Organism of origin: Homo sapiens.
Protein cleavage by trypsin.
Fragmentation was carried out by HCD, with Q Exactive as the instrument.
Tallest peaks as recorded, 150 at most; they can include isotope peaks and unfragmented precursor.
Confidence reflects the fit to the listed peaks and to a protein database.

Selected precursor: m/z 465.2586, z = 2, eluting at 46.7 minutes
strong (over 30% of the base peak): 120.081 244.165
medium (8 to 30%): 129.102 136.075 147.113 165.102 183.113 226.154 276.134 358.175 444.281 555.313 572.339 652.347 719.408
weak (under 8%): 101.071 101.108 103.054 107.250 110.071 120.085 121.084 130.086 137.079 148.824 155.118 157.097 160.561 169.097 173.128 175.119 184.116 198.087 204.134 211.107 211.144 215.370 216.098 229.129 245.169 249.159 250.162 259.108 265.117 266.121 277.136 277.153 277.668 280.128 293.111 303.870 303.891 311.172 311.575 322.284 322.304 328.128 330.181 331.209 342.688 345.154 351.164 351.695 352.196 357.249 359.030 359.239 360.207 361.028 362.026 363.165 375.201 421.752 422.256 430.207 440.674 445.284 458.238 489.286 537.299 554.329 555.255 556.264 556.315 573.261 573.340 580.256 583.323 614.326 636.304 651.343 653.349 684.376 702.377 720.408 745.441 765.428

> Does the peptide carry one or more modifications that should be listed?
Yes, it has cyclisation to pyroglutamate on the N-terminus.

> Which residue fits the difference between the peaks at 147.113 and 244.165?
The distance between the peaks is 97.052, which fits the residue mass of proline (P), 97.053.

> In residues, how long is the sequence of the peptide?
8 residues.

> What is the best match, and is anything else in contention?
[Gln->pyro-Glu]-QVFQSLPK
Confidence in the match: 99%
Next best: -

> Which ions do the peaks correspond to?
101.071: immonium Q, 101.108: immonium K, 120.081: immonium F, 121.084: immonium F isotope, 129.102: y1-H2O, 130.086: y1-NH3, 147.113: y1, 183.113: a2, 184.116: a2 isotope, 198.087: internal-QS-H2O, 211.107: b2, 211.144: internal-LP, 216.098: internal-QS, 226.154: y2-H2O, 244.165: y2, 245.169: y2 isotope, 276.134: internal-FQ, 277.136: internal-FQ isotope, 277.668: y5-H2O^2, 330.181: a3, 345.154: internal-FQS-H2O, 351.695: y6-NH3^2, 352.196: y6-NH3^2 isotope, 357.249: y3, 358.175: b3, 360.207: y6^2, 363.165: internal-FQS, 375.201: internal-VFQ, 444.281: y4, 445.284: y4 isotope, 554.329: y5-H2O, 555.255: b5-H2O, 555.313: y5-NH3, 556.315: y5-NH3 isotope, 572.339: y5, 573.261: b5, 573.340: y5 isotope, 702.377: y6-NH3, 719.408: y6, 720.408: y6 isotope

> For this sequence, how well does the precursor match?
Calculation gives m/z 465.2582, hence an error of +0.9 ppm.